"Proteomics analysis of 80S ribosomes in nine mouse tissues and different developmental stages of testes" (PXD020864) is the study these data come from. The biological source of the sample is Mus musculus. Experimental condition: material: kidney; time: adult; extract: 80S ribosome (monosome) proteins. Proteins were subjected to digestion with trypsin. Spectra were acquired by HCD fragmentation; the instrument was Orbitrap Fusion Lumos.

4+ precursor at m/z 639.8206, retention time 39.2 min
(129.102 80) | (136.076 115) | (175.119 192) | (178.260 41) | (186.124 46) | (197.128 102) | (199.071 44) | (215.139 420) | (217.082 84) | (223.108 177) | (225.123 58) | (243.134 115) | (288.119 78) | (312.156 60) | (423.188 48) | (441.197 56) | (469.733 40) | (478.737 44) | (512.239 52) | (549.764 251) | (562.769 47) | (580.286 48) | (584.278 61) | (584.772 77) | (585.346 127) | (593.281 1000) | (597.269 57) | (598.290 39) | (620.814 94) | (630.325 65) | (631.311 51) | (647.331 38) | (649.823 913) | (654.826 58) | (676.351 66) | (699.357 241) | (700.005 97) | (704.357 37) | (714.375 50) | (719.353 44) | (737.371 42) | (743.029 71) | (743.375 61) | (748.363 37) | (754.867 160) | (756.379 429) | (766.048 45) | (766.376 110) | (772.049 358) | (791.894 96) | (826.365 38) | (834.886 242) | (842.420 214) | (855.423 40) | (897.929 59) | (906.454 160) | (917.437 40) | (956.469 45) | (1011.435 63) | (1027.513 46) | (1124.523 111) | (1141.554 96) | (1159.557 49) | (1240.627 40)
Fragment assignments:
ion	m/z
y1 +R	175.119
y10 2+	549.764
y11 2+ +S	593.281
y12 2+ +L	649.823
y13 2+ +V	699.357
y14 2+ +N	756.379
y15 2+ +A	791.894
y16 2+ +T	842.420
y17 2+ +Q	906.454
y18 3+ +K	647.331
y19 3+ +S	676.351
y22 3+ +SEA	772.049
b2 +EL	243.134
b11	1159.557
b11 2+	580.286
b21 3+	737.371
y11-H2O 2+	584.278
y11-NH3 2+	584.772
b2-H2O	225.123
b3-H2O	312.156
b4-H2O	441.197
b5-H2O	512.239
b8-H2O	855.423
b9-H2O	956.469
b9-H2O 2+	478.737
b11-H2O	1141.554
b12-H2O	1240.627
b12-H2O 2+	620.814
a2	215.139
int(SE-H2O)	199.071
int(SE)	217.082
int(SEA)	288.119
Call: ELSEASKQTANVLSGAC(cam)GLHRGDR
Chance of being right: 99%
Other possibilities: none in contention
Modified residues: carbamidomethylation on C17; Theoretical neutral mass: 2555.2510 Da; Share of listed intensity explained: 70%; Bond coverage: 13 of 23; Protein match: Acyl-coenzyme A synthetase ACSM2, mitochondrial (Acsm2, Q8K0L3); Protein positions: 85-108; Protein's organism: Mus musculus; Residues whose order the peaks leave open: E1-L2, S3-A5, G15-R21, G22-D23